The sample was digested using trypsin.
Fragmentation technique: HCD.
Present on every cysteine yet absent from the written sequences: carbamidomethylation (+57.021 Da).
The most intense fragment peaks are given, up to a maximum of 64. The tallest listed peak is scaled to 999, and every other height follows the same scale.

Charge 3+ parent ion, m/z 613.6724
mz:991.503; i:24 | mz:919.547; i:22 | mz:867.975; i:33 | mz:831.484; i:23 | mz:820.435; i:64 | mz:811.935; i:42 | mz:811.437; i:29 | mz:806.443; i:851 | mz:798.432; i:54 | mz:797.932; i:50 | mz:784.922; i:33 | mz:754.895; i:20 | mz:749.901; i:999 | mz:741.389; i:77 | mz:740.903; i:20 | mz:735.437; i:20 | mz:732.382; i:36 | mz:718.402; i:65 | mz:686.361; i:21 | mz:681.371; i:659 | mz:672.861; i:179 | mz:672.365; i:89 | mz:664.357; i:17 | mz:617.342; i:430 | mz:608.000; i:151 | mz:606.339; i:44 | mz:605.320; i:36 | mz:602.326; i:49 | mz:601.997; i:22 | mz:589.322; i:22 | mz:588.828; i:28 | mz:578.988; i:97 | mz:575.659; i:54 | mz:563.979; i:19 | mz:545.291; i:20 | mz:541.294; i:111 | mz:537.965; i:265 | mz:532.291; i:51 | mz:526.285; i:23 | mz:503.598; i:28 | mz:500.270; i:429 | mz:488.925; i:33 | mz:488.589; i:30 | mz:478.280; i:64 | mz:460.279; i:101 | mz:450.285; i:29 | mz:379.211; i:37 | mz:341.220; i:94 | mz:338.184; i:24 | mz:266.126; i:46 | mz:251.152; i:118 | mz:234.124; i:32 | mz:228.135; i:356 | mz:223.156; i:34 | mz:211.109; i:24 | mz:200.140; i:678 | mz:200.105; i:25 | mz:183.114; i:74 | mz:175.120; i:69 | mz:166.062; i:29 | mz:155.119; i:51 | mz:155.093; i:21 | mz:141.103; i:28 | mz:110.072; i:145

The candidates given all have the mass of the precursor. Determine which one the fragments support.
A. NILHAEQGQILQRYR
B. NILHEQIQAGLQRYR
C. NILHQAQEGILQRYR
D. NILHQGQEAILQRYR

NILHQGQEAILQRYR, listed as D. Count the b and y ions that match: 10 for A, 9 for B, 12 for C and 15 for D.

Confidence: very high
Ions assigned: y(12)++ = 749.90, y(13)++ = 806.44, a(2) = 200.14, y(11)++ = 681.37, y(10)++ = 617.34, y(12)+++ = 500.27, b(2) = 228.14, y(13)+++ = 537.97, y(11)-NH3++ = 672.86, precursor-NH3+++ = 608.00, imm. H = 110.07, internal LH = 251.15, y(7)++ = 460.28, b(3) = 341.22, y(11)-H2O++ = 672.37, y(12)-NH3++ = 741.39, y(1) = 175.12, y(5)-NH3 = 718.40, b(4) = 478.28, y(13)-NH3++ iso1 = 798.43, y(14)+++ = 575.66, y(13)-NH3++ = 797.93, internal HQ = 266.13, b(5) = 606.34, internal LHQ = 379.21, y(4)-NH3 = 605.32, internal LH-CO = 223.16, a(4) = 450.29, y(9)++ = 588.83, b(2)-NH3 = 211.11, b(9) = 991.50, y(2) = 338.18, y(6)-NH3 = 831.48, y(7) = 919.55, y(5) = 735.44, b(12)-H2O++ = 664.36